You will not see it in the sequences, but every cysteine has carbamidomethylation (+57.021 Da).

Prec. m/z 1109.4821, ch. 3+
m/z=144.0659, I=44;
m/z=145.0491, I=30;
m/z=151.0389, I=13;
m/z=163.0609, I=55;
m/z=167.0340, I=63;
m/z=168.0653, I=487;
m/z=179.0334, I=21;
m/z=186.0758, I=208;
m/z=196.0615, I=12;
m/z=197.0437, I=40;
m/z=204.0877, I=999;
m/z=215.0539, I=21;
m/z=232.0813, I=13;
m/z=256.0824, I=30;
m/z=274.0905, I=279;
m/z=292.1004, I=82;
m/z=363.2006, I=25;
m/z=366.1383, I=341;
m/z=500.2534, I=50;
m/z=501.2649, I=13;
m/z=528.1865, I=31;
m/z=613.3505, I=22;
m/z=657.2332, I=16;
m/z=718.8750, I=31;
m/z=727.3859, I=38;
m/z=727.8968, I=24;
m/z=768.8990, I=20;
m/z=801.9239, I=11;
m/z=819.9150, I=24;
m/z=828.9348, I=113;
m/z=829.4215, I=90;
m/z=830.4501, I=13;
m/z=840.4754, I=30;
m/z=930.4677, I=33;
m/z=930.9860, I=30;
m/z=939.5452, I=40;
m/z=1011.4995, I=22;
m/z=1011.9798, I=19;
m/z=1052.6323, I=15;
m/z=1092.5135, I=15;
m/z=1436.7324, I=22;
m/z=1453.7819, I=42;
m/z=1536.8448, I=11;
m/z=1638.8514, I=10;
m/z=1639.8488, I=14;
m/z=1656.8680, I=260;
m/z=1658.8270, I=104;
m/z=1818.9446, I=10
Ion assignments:
y(3) 363.2006
y(4) 500.2534
y(5) 613.3505
y(7) 840.4754
y(8) 939.5452
y(9) 1052.6323
HexNAc fragment 144.0659
HexNAc-2H2O 168.0653
HexNAc-H2O 186.0758
HexNAc 204.0877
NeuAc-H2O 274.0905
NeuAc 292.1004
HexHexNAc 366.1383
HexHexNAcNeuAc 657.2332
Y0++ 727.3859
Y1++ 828.9348
Y2++ 930.4677
Y3++ 1011.4995
Y0 1453.7819
Y1 1656.8680
Sequence: GN[Glycan:HexNAc3Hex6NeuAc1]ETIVNLIHSTR
Certainty: fairly high
Modified residues: an N-glycan of composition HexNAc3Hex6NeuAc1 on N2
Precursor error: +1.7 ppm
Share of listed intensity explained: 80%
Backbone bonds with an ion: 6 of 12
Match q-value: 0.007
Stretches of unproven order: G1-T4, N7-L8, S11-R13

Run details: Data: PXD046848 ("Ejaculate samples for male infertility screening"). The sample originates from Homo sapiens. Experimental condition: material: seminal plasma; clinical group: healthy normozoospermic fertile. The proteins were cleaved with trypsin. The experiment used Q Exactive HF as its mass spectrometer.